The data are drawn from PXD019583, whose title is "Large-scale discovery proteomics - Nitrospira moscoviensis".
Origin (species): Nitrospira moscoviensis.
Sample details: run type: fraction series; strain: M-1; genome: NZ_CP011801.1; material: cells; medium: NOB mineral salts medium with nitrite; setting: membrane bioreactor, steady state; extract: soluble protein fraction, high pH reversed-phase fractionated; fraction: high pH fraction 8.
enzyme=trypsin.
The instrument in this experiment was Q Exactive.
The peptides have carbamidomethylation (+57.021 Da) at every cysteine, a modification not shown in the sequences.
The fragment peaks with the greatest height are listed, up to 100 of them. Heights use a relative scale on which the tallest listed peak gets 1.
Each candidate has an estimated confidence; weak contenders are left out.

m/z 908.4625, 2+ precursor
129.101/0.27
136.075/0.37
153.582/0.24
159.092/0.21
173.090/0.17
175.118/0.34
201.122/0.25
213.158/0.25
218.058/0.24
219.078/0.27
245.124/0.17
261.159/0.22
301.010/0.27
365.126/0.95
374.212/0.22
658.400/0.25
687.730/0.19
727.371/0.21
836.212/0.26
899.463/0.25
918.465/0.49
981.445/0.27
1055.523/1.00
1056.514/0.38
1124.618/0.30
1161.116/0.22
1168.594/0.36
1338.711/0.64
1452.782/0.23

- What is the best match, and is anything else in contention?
  CGFLGLLHMEIIQER (prob. 99%)

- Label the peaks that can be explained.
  [(175.118, "y1"), (218.058, "b2"), (261.159, "internal FL"), (365.126, "b3"), (899.463, "precursor-H2O(2+)"), (918.465, "y7"), (1055.523, "y8"), (1338.711, "y11")]

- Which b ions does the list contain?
  b2 and b3.

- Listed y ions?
  y1, y7, y8 and y11.

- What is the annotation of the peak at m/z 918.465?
  The peak at m/z 918.465 is assigned to y7, which represents the last 7 residues (MEIIQER), charge 1+.